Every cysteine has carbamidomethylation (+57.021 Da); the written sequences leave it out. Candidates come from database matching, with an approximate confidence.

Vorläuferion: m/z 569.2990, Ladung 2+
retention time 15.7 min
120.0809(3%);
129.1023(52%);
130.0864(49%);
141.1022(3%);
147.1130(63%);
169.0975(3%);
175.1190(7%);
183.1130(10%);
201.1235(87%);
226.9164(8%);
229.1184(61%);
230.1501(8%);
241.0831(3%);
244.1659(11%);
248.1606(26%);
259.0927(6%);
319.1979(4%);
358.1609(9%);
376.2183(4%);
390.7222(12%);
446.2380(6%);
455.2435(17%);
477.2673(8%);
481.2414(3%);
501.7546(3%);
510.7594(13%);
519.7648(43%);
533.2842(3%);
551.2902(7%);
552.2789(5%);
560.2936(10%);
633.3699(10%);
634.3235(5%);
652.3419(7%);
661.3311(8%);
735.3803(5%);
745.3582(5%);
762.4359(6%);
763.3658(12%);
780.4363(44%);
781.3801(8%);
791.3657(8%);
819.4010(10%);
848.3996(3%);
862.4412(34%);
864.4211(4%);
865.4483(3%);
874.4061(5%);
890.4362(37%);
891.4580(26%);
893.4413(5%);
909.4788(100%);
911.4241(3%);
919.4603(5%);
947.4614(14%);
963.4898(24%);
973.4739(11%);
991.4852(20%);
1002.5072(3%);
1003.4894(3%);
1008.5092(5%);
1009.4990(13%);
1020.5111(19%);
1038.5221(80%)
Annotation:
- 147.1130: y1 +K
- 248.1606: y2 +T
- 319.1979: y3 +A
- 376.2183: y4 +G
- 477.2673: y5 +T
- 633.3699: y6 +R
- 780.4363: y7 +F
- 390.7222: y7 2+
- 909.4788: y8 +E
- 455.2435: y8 2+
- 1038.5221: y9 +Q[+0.9840]
- 519.7648: y9 2+
- 229.1184: b2 +VQ[+0.9840]
- 358.1609: b3 +E
- 661.3311: b5 +FR
- 819.4010: b7 +TG
- 890.4362: b8 +A
- 991.4852: b9 +T
- 129.1023: y1-H2O
- 130.0864: y1-NH3
- 230.1501: y2-H2O
- 446.2380: y8-H2O 2+
- 1020.5111: y9-H2O
- 510.7594: y9-H2O 2+
- 745.3582: b6-NH3
- 973.4739: b9-H2O
- 201.1235: a2
- 862.4412: a8
- 963.4898: a9
- 560.2936: precursor-H2O 2+
- 241.0831: int(Q[+0.9840]E-H2O)
- 259.0927: int(Q[+0.9840]E)
- 120.0809: imm. F
Candidate peptides:
* VQ[+0.9840]EFRTGATK	confident, 99%
Formula: C49H80N14O17
Theoretical neutral mass: 1136.5826 Da
Intensity explained: 81%
Cleavages seen: 9 of 9
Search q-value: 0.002
Residues the ladder does not order: none

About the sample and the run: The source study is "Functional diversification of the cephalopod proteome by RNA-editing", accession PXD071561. Sample species: Doryteuthis pealeii. Proteins were cut into peptides with trypsin. Recorded with HCD fragmentation (instrument: Orbitrap Exploris 480).